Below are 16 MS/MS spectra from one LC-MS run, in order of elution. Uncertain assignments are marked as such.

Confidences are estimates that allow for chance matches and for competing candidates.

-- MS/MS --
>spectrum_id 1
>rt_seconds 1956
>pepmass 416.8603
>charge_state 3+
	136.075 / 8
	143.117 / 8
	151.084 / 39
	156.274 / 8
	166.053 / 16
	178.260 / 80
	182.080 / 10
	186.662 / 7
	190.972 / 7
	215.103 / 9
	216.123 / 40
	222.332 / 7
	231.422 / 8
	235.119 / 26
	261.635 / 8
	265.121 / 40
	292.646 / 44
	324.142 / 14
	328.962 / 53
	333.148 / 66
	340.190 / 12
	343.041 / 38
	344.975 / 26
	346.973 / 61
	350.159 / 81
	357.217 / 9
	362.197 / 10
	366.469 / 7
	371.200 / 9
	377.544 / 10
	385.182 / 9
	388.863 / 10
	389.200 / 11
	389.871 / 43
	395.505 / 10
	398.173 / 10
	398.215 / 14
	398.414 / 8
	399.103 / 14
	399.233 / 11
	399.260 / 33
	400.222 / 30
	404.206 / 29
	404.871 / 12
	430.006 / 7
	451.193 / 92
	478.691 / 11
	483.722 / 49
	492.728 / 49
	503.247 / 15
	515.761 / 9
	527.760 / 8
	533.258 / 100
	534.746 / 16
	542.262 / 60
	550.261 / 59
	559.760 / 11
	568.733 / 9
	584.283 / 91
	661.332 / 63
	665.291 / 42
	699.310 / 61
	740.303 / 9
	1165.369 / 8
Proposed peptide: HPTDVDYRVM(ox) (0.99)
Precursor error: -1.1 ppm; Intensity explained: 51%; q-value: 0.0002; Order taken from the database: H1-P2, T3-D4, Y7-R8
Ion assignments:
| m/z | ion |
|---|---|
| 166.053 | y1 |
| 265.121 | y2 |
| 584.283 | y4 |
| 292.646 | y4++ |
| 699.310 | y5 |
| 350.159 | y5++ |
| 235.119 | b2 |
| 451.193 | b4 |
| 550.261 | b5 |
| 665.291 | b6 |
| 333.148 | b6++ |
| 492.728 | b8++ |
| 542.262 | b9++ |
| 324.142 | b6-H2O++ |
| 483.722 | b8-H2O++ |
| 533.258 | b9-H2O++ |
| 215.103 | internal DV |
| 136.075 | imm. Y |

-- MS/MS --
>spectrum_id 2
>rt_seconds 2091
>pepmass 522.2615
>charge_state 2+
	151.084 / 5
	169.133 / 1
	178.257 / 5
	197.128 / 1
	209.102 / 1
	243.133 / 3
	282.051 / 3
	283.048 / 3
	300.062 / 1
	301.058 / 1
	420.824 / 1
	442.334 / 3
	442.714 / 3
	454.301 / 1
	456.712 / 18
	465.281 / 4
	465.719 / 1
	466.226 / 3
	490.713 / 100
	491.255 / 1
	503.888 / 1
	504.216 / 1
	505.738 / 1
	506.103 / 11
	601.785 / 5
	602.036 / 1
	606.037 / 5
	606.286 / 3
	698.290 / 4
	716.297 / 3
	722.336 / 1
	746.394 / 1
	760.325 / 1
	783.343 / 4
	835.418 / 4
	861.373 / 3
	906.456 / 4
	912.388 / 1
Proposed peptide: HALEQALDF (0.75) or HALMEKDSL (0.10)
The fragments do not clearly separate these candidates.
Ion assignments, taking the likeliest candidate:
| m/z | ion |
|---|---|
| 722.336 | y6 |
| 835.418 | y7 |
| 906.456 | y8 |
| 209.102 | b2 |
| 746.394 | b7-NH3 |

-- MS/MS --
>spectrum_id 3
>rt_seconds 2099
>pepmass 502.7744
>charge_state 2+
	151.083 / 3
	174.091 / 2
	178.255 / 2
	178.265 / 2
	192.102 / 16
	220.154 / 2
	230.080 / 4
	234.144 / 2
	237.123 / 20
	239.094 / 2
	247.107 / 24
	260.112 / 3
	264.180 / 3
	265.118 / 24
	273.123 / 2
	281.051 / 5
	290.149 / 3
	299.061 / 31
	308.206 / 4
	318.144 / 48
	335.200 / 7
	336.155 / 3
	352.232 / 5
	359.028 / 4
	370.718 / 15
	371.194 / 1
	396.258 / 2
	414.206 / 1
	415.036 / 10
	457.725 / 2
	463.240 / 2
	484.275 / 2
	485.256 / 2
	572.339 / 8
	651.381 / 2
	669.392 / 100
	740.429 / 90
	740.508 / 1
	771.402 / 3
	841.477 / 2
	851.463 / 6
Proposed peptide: YTAPPLQSK (0.99)
Precursor error: +0.4 ppm; Intensity explained: 74%; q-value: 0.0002; Order taken from the database: P5-Q7, S8-K9
Ion assignments:
| m/z | ion |
|---|---|
| 234.144 | y2 |
| 572.339 | y5 |
| 669.392 | y6 |
| 335.200 | y6++ |
| 740.429 | y7 |
| 370.718 | y7++ |
| 841.477 | y8 |
| 265.118 | b2 |
| 336.155 | b3 |
| 771.402 | b7 |
| 651.381 | y6-H2O |
| 247.107 | b2-H2O |
| 318.144 | b3-H2O |
| 237.123 | a2 |

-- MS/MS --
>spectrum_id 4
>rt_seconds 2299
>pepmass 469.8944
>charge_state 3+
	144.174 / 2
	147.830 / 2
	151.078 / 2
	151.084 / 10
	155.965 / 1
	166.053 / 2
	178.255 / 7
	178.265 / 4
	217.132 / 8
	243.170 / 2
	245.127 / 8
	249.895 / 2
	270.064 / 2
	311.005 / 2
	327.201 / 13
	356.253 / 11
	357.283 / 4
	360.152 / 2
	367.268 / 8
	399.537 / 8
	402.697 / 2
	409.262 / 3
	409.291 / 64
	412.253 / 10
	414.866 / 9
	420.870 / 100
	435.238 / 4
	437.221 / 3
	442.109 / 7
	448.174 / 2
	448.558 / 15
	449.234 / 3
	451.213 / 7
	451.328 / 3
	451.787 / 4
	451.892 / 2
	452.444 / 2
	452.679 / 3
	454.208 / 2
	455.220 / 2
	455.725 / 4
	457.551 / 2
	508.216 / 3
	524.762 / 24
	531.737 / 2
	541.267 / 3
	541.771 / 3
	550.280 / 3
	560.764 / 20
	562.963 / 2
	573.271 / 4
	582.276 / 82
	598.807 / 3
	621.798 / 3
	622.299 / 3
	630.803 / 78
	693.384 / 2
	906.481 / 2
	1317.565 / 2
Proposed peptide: FPDAREQEIRM(ox) (0.99)
Precursor error: +0.1 ppm; Intensity explained: 57%; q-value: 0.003; Order taken from the database: A4-E8, I9-R10
Ion assignments:
| m/z | ion |
|---|---|
| 166.053 | y1 |
| 435.238 | y3 |
| 524.762 | y8++ |
| 582.276 | y9++ |
| 630.803 | y10++ |
| 420.870 | y10+++ |
| 245.127 | b2 |
| 360.152 | b3 |
| 550.280 | y9-CH4SO++ |
| 573.271 | y9-H2O++ |
| 598.807 | y10-CH4SO++ |
| 621.798 | y10-H2O++ |
| 217.132 | a2 |
| 448.558 | p-CH4SO+++ |
| 622.299 | y10-H2O++ iso1 |

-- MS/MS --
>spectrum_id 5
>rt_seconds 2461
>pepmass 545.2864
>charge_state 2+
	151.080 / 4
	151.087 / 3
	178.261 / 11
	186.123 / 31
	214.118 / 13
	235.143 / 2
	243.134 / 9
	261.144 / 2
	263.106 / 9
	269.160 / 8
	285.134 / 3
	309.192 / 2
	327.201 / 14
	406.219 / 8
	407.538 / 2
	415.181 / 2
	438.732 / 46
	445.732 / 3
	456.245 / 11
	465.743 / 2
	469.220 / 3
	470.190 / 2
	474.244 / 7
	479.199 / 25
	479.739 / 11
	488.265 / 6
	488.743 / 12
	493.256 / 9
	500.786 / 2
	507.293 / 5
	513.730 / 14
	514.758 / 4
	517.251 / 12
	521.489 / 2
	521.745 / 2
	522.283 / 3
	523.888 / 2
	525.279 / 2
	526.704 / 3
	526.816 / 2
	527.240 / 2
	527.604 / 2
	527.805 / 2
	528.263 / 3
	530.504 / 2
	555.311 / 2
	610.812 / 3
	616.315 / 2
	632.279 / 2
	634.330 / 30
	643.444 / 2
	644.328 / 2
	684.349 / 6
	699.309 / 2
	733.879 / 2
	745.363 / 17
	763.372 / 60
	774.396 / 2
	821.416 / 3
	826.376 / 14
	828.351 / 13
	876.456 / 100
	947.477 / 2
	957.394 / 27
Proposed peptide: NVIEVEHHL (0.99)
Precursor error: -2.9 ppm; Intensity explained: 64%; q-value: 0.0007; Order taken from the database: none
Ion assignments:
| m/z | ion |
|---|---|
| 269.160 | y2 |
| 406.219 | y3 |
| 634.330 | y5 |
| 763.372 | y6 |
| 876.456 | y7 |
| 438.732 | y7++ |
| 488.265 | y8++ |
| 214.118 | b2 |
| 327.201 | b3 |
| 456.245 | b4 |
| 555.311 | b5 |
| 684.349 | b6 |
| 821.416 | b7 |
| 479.739 | b8++ |
| 517.251 | y4-H2O |
| 616.315 | y5-H2O |
| 745.363 | y6-H2O |
| 309.192 | b3-H2O |
| 186.123 | a2 |
| 243.134 | internal IE |

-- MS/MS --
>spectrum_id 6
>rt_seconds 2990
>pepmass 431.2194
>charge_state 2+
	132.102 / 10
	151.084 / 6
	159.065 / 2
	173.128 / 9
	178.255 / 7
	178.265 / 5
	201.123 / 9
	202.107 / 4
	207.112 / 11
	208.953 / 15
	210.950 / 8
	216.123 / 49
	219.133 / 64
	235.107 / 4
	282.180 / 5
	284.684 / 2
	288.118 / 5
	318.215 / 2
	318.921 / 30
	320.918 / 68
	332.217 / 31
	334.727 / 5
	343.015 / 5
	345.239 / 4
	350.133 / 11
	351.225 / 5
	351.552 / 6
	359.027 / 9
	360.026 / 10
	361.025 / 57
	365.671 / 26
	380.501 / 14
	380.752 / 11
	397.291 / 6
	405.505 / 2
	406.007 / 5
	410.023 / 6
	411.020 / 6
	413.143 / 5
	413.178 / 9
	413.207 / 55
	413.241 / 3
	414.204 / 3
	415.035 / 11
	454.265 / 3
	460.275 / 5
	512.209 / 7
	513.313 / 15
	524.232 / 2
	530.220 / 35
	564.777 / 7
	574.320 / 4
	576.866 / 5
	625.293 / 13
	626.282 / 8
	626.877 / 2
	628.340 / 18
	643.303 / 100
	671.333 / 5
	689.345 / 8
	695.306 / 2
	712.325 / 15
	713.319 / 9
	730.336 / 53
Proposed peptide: TADGGQISL (0.99)
Precursor error: +0.3 ppm; Intensity explained: 40%; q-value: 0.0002; Order taken from the database: T1-A2
Ion assignments:
| m/z | ion |
|---|---|
| 132.102 | y1 |
| 219.133 | y2 |
| 332.217 | y3 |
| 460.275 | y4 |
| 574.320 | y6 |
| 689.345 | y7 |
| 288.118 | b3 |
| 530.220 | b6 |
| 643.303 | b7 |
| 730.336 | b8 |
| 201.123 | y2-H2O |
| 671.333 | y7-H2O |
| 512.209 | b6-H2O |
| 625.293 | b7-H2O |
| 626.282 | b7-NH3 |
| 712.325 | b8-H2O |

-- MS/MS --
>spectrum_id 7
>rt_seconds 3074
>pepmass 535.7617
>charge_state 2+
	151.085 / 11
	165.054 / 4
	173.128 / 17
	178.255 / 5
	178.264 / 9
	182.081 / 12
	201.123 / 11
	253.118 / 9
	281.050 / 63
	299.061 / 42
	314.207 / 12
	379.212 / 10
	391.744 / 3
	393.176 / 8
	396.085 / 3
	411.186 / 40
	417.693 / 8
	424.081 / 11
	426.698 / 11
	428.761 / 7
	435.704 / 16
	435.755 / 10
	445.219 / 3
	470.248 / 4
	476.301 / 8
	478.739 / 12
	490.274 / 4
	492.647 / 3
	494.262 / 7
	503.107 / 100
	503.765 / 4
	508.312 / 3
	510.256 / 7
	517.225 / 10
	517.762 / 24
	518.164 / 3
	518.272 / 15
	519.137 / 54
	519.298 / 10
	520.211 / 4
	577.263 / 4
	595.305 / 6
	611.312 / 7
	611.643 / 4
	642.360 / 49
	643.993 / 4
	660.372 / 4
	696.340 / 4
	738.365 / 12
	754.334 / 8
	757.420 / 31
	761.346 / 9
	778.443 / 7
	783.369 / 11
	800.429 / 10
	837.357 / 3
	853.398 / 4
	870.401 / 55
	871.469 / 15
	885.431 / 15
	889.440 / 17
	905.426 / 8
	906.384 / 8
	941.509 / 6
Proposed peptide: NAFEVAEKY (0.90)
Precursor error: +0.8 ppm; Intensity explained: 10%; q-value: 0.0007; Order taken from the database: E4-V5, A6-E7
Ion assignments:
| m/z | ion |
|---|---|
| 182.081 | y1 |
| 510.256 | y4 |
| 738.365 | y6 |
| 885.431 | y7 |
| 478.739 | y8++ |
| 761.346 | b7 |
| 889.440 | b8 |
| 445.219 | b8++ |
Probable co-eluting peptide: EAFKAIGTAY (2+, m/z 535.78): y2 253.118, y4 411.186, y6 595.305, b6 660.372, y9 941.509

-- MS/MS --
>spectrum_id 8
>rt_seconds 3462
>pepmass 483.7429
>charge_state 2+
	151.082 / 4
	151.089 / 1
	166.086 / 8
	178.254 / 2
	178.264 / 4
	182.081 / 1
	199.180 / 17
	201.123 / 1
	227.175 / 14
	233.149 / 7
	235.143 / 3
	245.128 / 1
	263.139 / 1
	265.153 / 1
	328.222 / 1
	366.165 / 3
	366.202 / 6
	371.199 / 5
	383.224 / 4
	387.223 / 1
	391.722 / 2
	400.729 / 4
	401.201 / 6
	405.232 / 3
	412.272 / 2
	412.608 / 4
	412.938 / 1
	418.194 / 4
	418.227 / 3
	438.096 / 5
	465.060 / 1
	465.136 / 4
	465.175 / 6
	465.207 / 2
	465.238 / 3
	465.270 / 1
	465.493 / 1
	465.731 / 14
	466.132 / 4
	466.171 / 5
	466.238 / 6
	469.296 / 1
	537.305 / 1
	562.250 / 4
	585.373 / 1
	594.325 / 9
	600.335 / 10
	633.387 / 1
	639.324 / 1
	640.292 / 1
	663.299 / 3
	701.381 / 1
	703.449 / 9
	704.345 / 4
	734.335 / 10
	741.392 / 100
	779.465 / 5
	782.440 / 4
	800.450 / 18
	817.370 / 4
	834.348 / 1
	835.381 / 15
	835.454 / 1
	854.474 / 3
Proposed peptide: FPSTETATL (0.90)
Precursor error: +0.7 ppm; Intensity explained: 14%; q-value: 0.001; Order taken from the database: F1-P2, S3-E5
Ion assignments:
| m/z | ion |
|---|---|
| 233.149 | y2 |
| 405.232 | y4 |
| 245.128 | b2 |
| 562.250 | b5 |
| 663.299 | b6 |
| 734.335 | b7 |
| 835.381 | b8 |
| 387.223 | y4-H2O |
| 704.345 | y7-H2O |
| 817.370 | b8-H2O |
Probable co-eluting peptide: DASKVVTVF (2+, m/z 483.27): y1 166.086, y2 265.153, y3 366.202, y4 465.270, b6 600.335, b7 701.381, y7 779.465, b8 800.450

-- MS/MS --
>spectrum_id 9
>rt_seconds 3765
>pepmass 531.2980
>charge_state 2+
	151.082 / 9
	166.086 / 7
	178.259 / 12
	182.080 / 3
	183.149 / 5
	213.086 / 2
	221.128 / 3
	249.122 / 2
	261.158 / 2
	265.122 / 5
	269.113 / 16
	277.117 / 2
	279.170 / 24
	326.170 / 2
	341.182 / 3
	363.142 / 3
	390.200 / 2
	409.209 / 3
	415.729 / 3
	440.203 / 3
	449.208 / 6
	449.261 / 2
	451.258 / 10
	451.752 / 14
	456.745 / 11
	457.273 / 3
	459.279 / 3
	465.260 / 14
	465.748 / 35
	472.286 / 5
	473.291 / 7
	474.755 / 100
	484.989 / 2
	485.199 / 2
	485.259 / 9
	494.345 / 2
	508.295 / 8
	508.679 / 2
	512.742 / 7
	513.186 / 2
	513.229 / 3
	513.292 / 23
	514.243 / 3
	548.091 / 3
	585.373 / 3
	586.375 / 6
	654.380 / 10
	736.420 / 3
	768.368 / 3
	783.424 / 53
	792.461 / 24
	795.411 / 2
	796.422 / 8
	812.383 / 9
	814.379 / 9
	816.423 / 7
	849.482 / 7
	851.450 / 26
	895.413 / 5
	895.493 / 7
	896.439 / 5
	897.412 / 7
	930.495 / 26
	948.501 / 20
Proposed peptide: LPDKTVEFL (0.99)
Precursor error: +0.9 ppm; Intensity explained: 52%; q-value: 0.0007; Order taken from the database: K4-V6
Ion assignments:
| m/z | ion |
|---|---|
| 279.170 | y2 |
| 736.420 | y6 |
| 851.450 | y7 |
| 948.501 | y8 |
| 474.755 | y8++ |
| 326.170 | b3 |
| 654.380 | b6 |
| 783.424 | b7 |
| 930.495 | b8 |
| 465.748 | b8++ |
| 261.158 | y2-H2O |
| 390.200 | y3-H2O |
| 456.745 | b8-H2O++ |
| 183.149 | a2 |
| 213.086 | internal PD |
| 249.122 | internal EF-CO |
| 277.117 | internal EF |
| 341.182 | internal PDK |

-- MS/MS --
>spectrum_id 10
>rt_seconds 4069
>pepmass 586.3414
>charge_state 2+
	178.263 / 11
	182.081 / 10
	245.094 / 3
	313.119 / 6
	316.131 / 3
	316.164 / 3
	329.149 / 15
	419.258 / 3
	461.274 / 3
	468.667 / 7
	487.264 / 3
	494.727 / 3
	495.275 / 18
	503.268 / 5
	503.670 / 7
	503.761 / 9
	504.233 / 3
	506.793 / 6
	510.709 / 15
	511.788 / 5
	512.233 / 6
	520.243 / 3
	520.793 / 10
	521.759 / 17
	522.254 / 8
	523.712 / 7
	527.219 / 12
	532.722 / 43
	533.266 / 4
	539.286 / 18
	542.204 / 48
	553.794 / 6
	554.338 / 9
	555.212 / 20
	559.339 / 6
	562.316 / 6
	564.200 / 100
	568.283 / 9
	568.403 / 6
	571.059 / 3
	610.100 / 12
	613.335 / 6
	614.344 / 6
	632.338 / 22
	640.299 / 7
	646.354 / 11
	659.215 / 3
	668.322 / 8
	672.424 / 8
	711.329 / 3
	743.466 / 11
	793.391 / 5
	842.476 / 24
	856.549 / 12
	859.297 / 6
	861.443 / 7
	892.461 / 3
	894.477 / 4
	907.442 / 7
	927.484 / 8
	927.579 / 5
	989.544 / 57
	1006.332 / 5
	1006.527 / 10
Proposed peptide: M(ox)PALALKGELL (0.90)
Precursor error: +0.0 ppm; Intensity explained: 12%; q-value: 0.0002; Order taken from the database: M1-P2, K7-E9
Ion assignments:
| m/z | ion |
|---|---|
| 559.339 | y5 |
| 672.424 | y6 |
| 743.466 | y7 |
| 856.549 | y8 |
| 927.579 | y9 |
| 245.094 | b2 |
| 316.131 | b3 |
| 613.335 | b6 |
| 927.484 | b9 |
| 520.793 | b10++ |
| 511.788 | b10-H2O++ |
| 554.338 | p-CH4SO++ |
Probable co-eluting peptide: KVFQEPLFY (2+, m/z 585.81): y1 182.081, y2 329.149, y4 539.286, b5 632.338, y5 668.322, b7 842.476, b8 989.544

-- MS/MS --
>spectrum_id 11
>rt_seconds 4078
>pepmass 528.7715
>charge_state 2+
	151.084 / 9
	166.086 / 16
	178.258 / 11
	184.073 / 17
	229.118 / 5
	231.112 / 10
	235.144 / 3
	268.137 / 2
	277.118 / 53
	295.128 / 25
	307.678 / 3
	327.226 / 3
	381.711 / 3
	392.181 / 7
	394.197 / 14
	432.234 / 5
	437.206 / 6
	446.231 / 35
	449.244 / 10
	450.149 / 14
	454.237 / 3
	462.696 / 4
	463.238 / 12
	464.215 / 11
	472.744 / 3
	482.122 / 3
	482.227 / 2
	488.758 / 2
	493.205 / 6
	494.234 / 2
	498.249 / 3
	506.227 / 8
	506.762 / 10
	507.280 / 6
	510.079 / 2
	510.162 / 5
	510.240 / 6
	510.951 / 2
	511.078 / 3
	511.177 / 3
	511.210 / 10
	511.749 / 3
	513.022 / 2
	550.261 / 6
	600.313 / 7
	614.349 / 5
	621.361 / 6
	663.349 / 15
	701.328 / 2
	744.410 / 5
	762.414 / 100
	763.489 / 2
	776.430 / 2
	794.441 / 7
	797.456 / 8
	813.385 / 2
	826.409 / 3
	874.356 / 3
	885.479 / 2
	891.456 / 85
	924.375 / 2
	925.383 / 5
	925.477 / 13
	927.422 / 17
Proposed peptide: DPHTVLVEF (0.99)
Precursor error: -0.3 ppm; Intensity explained: 56%; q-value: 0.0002; Order taken from the database: D1-V5
Ion assignments:
| m/z | ion |
|---|---|
| 166.086 | y1 |
| 295.128 | y2 |
| 394.197 | y3 |
| 507.280 | y4 |
| 550.261 | b5 |
| 663.349 | b6 |
| 762.414 | b7 |
| 381.711 | b7++ |
| 891.456 | b8 |
| 446.231 | b8++ |
| 277.118 | y2-H2O |
| 744.410 | b7-H2O |
| 229.118 | internal VE |

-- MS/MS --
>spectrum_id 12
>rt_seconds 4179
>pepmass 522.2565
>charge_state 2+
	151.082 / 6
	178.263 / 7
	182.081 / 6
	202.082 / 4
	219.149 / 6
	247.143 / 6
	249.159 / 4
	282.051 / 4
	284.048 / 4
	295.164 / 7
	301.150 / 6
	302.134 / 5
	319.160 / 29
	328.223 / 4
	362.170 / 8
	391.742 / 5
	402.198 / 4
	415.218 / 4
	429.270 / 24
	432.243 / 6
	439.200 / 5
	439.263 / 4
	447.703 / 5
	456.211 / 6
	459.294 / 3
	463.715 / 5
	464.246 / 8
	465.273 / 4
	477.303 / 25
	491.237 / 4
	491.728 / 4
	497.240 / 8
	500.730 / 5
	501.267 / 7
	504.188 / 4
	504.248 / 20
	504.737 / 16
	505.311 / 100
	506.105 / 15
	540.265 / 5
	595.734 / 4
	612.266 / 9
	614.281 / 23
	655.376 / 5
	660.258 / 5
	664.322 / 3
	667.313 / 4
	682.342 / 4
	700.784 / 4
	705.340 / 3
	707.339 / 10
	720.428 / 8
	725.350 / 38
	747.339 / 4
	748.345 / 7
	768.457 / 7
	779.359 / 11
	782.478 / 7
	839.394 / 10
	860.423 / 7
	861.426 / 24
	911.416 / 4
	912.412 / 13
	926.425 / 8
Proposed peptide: VFDYSINSV (0.99)
Precursor error: +1.3 ppm; Intensity explained: 28%; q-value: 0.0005; Order taken from the database: V1-F2, Y4-S5
Ion assignments:
| m/z | ion |
|---|---|
| 319.160 | y3 |
| 432.243 | y4 |
| 682.342 | y6 |
| 247.143 | b2 |
| 362.170 | b3 |
| 612.266 | b5 |
| 725.350 | b6 |
| 839.394 | b7 |
| 926.425 | b8 |
| 301.150 | y3-H2O |
| 302.134 | y3-NH3 |
| 415.218 | y4-NH3 |
| 501.267 | y5-H2O |
| 664.322 | y6-H2O |
| 779.359 | y7-H2O |
| 707.339 | b6-H2O |
| 219.149 | a2 |
| 402.198 | internal SINS |

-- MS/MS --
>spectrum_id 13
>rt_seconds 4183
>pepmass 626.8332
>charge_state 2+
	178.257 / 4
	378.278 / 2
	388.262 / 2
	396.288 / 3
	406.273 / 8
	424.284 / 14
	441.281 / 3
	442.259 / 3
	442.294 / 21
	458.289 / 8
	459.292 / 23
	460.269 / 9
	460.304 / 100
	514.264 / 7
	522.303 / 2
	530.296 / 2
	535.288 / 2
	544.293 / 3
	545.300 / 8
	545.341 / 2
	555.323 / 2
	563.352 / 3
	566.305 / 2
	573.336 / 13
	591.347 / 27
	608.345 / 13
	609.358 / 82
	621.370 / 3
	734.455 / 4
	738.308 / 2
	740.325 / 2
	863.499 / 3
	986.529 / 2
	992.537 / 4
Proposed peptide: YPEEIVRVTF (0.90)
Precursor error: +1.5 ppm; Intensity explained: 8%; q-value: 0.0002; Order taken from the database: R7-V8
Ion assignments:
| m/z | ion |
|---|---|
| 522.303 | y4 |
| 621.370 | y5 |
| 734.455 | y6 |
| 863.499 | y7 |
| 992.537 | y8 |
| 545.300 | y9++ |
| 986.529 | b8 |
| 544.293 | b9++ |
| 535.288 | b9-H2O++ |

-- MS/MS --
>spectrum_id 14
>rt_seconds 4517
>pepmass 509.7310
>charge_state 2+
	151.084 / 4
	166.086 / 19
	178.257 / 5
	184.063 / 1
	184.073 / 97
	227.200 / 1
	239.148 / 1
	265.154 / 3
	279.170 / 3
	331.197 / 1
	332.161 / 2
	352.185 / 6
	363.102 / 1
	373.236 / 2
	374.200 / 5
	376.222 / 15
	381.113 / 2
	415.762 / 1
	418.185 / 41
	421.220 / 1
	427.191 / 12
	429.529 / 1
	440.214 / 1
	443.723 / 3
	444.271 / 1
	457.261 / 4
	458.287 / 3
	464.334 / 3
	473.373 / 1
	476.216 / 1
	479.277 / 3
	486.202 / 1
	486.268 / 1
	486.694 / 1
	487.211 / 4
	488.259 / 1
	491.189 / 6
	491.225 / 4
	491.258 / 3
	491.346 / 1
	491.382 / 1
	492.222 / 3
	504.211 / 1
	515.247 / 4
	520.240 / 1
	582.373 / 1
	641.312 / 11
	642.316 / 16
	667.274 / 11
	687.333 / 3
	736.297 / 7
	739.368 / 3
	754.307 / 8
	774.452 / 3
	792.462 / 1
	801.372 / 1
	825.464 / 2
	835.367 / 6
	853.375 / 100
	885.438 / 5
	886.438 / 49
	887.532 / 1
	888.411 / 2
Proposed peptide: M(ox)AGDIYSVF (0.99)
Precursor error: -0.3 ppm; Intensity explained: 33%; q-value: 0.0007; Order taken from the database: M1-I5
Ion assignments:
| m/z | ion |
|---|---|
| 166.086 | y1 |
| 265.154 | y2 |
| 352.185 | y3 |
| 515.247 | y4 |
| 504.211 | b5 |
| 667.274 | b6 |
| 754.307 | b7 |
| 853.375 | b8 |
| 440.214 | b5-CH4SO |
| 486.202 | b5-H2O |
| 736.297 | b7-H2O |
| 835.367 | b8-H2O |
| 476.216 | a5 |

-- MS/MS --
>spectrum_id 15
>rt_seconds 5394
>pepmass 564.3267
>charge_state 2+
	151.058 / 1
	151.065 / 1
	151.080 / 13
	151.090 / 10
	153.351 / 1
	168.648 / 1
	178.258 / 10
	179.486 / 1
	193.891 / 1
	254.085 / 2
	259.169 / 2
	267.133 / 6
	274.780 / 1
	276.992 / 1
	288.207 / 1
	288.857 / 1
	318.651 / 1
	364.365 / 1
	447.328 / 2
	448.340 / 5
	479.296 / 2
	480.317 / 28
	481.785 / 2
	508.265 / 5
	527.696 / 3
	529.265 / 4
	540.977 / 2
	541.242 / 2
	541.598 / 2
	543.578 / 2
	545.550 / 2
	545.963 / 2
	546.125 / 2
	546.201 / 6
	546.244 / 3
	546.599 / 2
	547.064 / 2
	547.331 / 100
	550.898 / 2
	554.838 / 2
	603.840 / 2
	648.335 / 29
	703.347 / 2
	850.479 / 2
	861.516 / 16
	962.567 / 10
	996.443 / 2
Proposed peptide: VPLGLPGNITF (0.90)
Precursor error: +0.2 ppm; Intensity explained: 29%; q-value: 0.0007; Order taken from the database: V1-L5, P6-I9
Ion assignments:
| m/z | ion |
|---|---|
| 267.133 | y2 |
| 648.335 | y6 |
| 480.317 | b5 |
| 861.516 | b9 |
| 962.567 | b10 |

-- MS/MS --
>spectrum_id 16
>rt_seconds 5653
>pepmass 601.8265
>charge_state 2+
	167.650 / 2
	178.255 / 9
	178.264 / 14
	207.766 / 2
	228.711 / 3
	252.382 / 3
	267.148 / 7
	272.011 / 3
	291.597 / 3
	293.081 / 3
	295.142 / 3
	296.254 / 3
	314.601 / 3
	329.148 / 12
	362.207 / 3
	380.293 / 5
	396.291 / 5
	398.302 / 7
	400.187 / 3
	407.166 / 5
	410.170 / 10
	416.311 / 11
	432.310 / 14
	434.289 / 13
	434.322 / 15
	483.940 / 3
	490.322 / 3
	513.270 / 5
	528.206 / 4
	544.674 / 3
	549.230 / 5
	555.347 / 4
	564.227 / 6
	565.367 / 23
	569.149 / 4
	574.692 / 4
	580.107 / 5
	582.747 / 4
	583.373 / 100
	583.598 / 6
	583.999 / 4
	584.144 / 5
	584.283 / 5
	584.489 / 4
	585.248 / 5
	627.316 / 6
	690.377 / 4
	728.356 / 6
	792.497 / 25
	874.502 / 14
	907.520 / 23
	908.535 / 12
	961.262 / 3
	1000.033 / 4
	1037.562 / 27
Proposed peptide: VYVLTNLAYF (0.99)
Precursor error: +0.1 ppm; Intensity explained: 16%; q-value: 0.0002; Order taken from the database: V1-V3
Ion assignments:
| m/z | ion |
|---|---|
| 329.148 | y2 |
| 400.187 | y3 |
| 513.270 | y4 |
| 627.316 | y5 |
| 728.356 | y6 |
| 362.207 | b3 |
| 690.377 | b6 |
| 874.502 | b8 |
| 1037.562 | b9 |

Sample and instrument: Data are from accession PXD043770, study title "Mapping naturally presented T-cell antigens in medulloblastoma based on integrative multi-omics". The biological source of the sample is Homo sapiens. The sample: material: brain tumor tissue; clinical group: medulloblastoma; extract: HLA class I immunoprecipitation (W6/32). Was there a digestion step? No, the peptides were measured without protease treatment. The measurements used Orbitrap Fusion Lumos as the mass spectrometer and CID for fragmentation.